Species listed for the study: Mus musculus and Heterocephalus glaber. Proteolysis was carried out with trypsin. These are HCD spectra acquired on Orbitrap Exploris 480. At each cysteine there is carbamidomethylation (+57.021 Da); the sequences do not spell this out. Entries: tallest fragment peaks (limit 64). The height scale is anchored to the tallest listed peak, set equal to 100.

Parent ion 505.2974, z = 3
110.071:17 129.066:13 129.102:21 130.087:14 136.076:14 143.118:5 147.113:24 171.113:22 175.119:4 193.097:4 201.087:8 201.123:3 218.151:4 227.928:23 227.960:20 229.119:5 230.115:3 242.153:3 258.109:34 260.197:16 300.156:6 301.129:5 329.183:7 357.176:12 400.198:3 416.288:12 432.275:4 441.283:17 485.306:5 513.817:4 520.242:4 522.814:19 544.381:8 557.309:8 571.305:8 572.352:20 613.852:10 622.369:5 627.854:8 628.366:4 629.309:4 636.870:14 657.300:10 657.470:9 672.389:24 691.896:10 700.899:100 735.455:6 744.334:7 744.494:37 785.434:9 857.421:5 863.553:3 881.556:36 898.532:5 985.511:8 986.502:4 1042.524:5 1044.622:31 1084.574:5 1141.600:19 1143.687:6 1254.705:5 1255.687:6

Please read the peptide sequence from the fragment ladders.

A precursor at m/z 505.2974 with charge 3+ means a neutral mass of 1512.870 Da.

y-ion series, C-terminus onward, starting at 19.018 (water plus a proton):
y1 147.113: +128.095 = K
y2 260.197: +113.084 = L/I
y ion 416.288: +156.091 = a gap, perhaps R, or G + V
y ion 544.381: +128.093 = K
y ion 657.470: +113.089 = L/I
y ion 744.494: +87.024 = S
y ion 881.556: +137.062 = H
y ion 1044.622: +163.066 = Y
y ion 1143.687: +99.065 = V
The last y ion falls 370.19 short of MH+, which corresponds to a gap (residues unknown)

For the b series, read from the N-terminus and start from a proton (1.007):
b2 171.113: +170.106 = a gap, perhaps A + V, or G + L/I
b3 242.153: +71.040 = A
b ion 857.421: +615.268 = a gap (residues unknown)
b ion 1254.705: +397.284 = a gap (residues unknown)
(MH+ - H2O) less the final b ion: 241.16 = a gap, perhaps K + L/I, or L/I + Q

Given the precursor mass, the b ion at 242.153 and the y ion at 1143.687 break bonds that are 129.04 apart: E

What the steps support is [gap 170.106]AEVYHSLK[gap 156.091]LK; they leave the rest open. I and L are not distinguished.

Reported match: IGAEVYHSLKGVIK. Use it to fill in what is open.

IG weighs 170.106, for the gap of 170.106.
GV weighs 156.090, for the gap of 156.091.
Peptide mass: 1512.866 Da (calculated).

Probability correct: 0.99
Fragment matches: [(147.11, "y1"), (260.20, "y2"), (416.29, "y4"), (544.38, "y5"), (657.47, "y6"), (744.49, "y7"), (881.56, "y8"), (441.28, "y8(2+)"), (1044.62, "y9"), (522.81, "y9(2+)"), (1143.69, "y10"), (572.35, "y10(2+)"), (636.87, "y11(2+)"), (672.39, "y12(2+)"), (700.90, "y13(2+)"), (171.11, "b2"), (242.15, "b3"), (857.42, "b8"), (1254.71, "b12"), (627.85, "b12(2+)"), (129.10, "y1-H2O"), (130.09, "y1-NH3"), (863.55, "y8-H2O"), (432.28, "y8-H2O(2+)"), (513.82, "y9-H2O(2+)"), (1255.69, "y11-NH3"), (628.37, "y11-NH3(2+)"), (691.90, "y13-H2O(2+)"), (143.12, "a2"), (129.07, "int(GA)"), (201.09, "int(AE)"), (201.12, "int(SL)"), (229.12, "int(EV)"), (258.11, "int(GAE)"), (300.16, "int(AEV)"), (301.13, "int(YH)"), (357.18, "int(GAEV)"), (400.20, "int(VYH)"), (110.07, "immonium H"), (136.08, "immonium Y")]